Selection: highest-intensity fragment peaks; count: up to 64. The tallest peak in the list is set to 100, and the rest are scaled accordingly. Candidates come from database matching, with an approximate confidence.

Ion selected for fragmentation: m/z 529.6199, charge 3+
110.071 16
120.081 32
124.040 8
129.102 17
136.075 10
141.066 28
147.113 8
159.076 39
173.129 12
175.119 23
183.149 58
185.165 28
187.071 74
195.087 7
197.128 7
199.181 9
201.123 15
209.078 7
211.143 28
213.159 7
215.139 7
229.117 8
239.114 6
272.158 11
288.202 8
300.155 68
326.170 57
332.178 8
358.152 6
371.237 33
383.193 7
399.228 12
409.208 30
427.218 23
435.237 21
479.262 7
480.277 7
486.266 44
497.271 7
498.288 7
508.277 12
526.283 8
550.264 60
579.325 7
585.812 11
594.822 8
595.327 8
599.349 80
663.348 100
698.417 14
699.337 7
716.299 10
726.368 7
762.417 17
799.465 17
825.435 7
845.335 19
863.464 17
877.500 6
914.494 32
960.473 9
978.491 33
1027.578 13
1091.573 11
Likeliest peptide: GELVPLDTVLDM[+15.9949]LR (confidence 0.99)
Modifications: oxidation on M12 | Precursor mass error: -0.4 ppm | Explained intensity: 78% | Cleavages seen: 12 of 13 | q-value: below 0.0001 | Taxon: Mus musculus | Order taken from the database: G1-E2
Ion assignments:
110.071 16 ?
120.081 32 ?
124.040 8 ?
129.102 17 ?
136.075 10 ?
141.066 28 ?
147.113 8 ?
159.076 39 a2
173.129 12 internal-TV-28
175.119 23 y1
183.149 58 internal-PL-28
185.165 28 internal-LV-28
187.071 74 b2
195.087 7 ?
197.128 7 internal-VP
199.181 9 ?
201.123 15 internal-TV
209.078 7 ?
211.143 28 internal-PL
213.159 7 internal-LV
215.139 7 ?
229.117 8 internal-LD
239.114 6 ?
272.158 11 a3
288.202 8 y2
300.155 68 b3
326.170 57 internal-PLD
332.178 8 y5^2
358.152 6 ?
371.237 33 y3-64
383.193 7 ?
399.228 12 b4
409.208 30 ?
427.218 23 internal-PLDT
435.237 21 y3
479.262 7 ?
480.277 7 ?
486.266 44 y4-64
497.271 7 ?
498.288 7 ?
508.277 12 ?
526.283 8 internal-PLDTV
550.264 60 y4
579.325 7 ?
585.812 11 y10-18^2
594.822 8 y10^2
595.327 8 y10^2 13C
599.349 80 y5-64
663.348 100 y5
698.417 14 y6-64
699.337 7 ?
716.299 10 ?
726.368 7 ?
762.417 17 y6
799.465 17 y7-64
825.435 7 b8
845.335 19 ?
863.464 17 y7
877.500 6 ?
914.494 32 y8-64
960.473 9 y8-18
978.491 33 y8
1027.578 13 y9-64
1091.573 11 y9

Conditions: Organism(s): Mus musculus. Sample details: material: whole brain; genotype: wild type (Grb2 fl/fl control). Protein cleavage by trypsin. Data were collected with HCD fragmentation on Q Exactive Plus.